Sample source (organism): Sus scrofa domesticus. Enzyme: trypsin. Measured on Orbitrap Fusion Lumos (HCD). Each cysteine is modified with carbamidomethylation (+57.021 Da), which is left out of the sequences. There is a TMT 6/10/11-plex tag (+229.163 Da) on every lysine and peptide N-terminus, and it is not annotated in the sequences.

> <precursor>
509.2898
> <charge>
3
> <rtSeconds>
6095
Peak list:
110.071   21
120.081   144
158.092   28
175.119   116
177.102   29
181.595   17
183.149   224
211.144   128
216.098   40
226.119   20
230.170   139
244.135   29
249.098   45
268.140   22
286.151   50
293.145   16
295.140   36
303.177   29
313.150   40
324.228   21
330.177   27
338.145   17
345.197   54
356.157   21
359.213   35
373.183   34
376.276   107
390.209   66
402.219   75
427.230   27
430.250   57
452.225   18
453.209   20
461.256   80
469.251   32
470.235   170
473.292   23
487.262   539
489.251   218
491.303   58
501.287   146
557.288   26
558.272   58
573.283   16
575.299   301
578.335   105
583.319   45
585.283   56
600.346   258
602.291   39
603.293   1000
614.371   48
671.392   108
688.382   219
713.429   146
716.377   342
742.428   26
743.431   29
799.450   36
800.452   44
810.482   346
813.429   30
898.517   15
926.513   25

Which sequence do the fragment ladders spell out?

At charge 3+, a precursor m/z of 509.2898 gives a neutral mass of 1524.848 Da.

From a start of water plus a proton (19.018), the y ions read from the C-terminal end:
y1 175.119: +156.101 = R
y2 303.177: +128.058 = Q
y3 390.209: +87.032 = S
y4 487.262: +97.053 = P
y5 600.346: +113.084 = L/I
y6 713.429: +113.083 = L/I
y7 810.482: +97.053 = P
Last y ion to MH+: 715.37 = unidentified residues

Reading from the N-terminal end, the b series starts at a proton (1.007):
b1 345.197: +344.190 = D with the terminal +229.16
b2 402.219: +57.022 = G
b3 489.251: +87.032 = S
b4 603.293: +114.042 = N
b5 716.377: +113.084 = L/I
b6 813.429: +97.052 = P
b7 926.513: +113.084 = L/I

The matching peptide is DGSNLPILPSQR; 1524.846 Da is its calculated mass. Telling L from I takes more than these masses.

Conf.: 0.99
Matched peaks: 175.119 = y1 +R, 303.177 = y2 +Q, 390.209 = y3 +S, 487.262 = y4 +P, 244.135 = y4^2, 600.346 = y5 +L, 713.429 = y6 +I, 810.482 = y7 +P, 345.197 = b1 +D, 402.219 = b2 +G, 489.251 = b3 +S, 603.293 = b4 +N, 716.377 = b5 +L, 813.429 = b6 +P, 926.513 = b7 +I, 158.092 = y1-NH3, 286.151 = y2-NH3, 373.183 = y3-NH3, 469.251 = y4-H2O, 470.235 = y4-NH3, 583.319 = y5-NH3, 585.283 = b4-H2O, 461.256 = a3, 575.299 = a4, 688.382 = a5, 898.517 = a7, 183.149 = LP-CO internal, 211.144 = LP internal, 216.098 = SQ internal, 295.140 = PSQ-H2O internal, 313.150 = PSQ internal, 324.228 = LPI internal, 230.170 = cleaved tag
Likely also present: EAALGAGFSDK/3 at m/z 508.62, with 376.276 = y1, 430.250 = b2, 491.303 = y2, 501.287 = b3, 578.335 = y3, 614.371 = b4, 671.392 = b5, 742.428 = b6, 799.450 = b7